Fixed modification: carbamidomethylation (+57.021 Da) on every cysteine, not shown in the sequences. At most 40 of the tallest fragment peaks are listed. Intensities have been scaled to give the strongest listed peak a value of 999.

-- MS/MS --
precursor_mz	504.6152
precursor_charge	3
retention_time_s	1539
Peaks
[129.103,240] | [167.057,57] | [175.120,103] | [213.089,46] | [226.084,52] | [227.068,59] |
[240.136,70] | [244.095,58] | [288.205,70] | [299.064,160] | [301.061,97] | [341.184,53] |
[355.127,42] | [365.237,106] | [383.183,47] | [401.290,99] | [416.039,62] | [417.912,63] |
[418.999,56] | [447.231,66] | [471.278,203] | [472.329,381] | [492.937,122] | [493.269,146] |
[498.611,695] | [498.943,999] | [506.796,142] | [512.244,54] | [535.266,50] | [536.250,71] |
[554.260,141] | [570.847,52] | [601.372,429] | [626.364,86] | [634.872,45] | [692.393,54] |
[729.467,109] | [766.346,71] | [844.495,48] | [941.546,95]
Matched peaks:
498.943 prec-NH3^3
498.611 prec-H2O^3
601.372 y5
472.329 y4
471.278 y8^2
506.796 y9^2
554.260 b5-NH3
729.467 y6
365.237 y6^2
175.120 y1
401.290 y3
941.546 y8
626.364 y11-NH3^2
766.346 b7-NH3
288.205 y2
447.231 b8-H2O^2
227.068 b2-NH3
244.095 b2
512.244 b9-NH3^2
692.393 y12^2
341.184 int(PDK)
226.084 b2-H2O
570.847 y10^2
844.495 y7
383.183 b7-H2O^2
213.089 int(PD)
634.872 y11^2
355.127 b3-NH3
Proposed peptide: QDQKAPDKEAILR
ID confidence: 0.99
Competing matches: none
Mods: none
Formula: C64H110N20O22
Precursor mass error: +8.9 ppm
Intensity explained: 79%
Protein's organism: Homo sapiens
Neutral mass: 1510.824 Da
Stretches of unproven order: none

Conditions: Species: Homo sapiens. Enzymatic digestion was performed using trypsin. These are HCD spectra.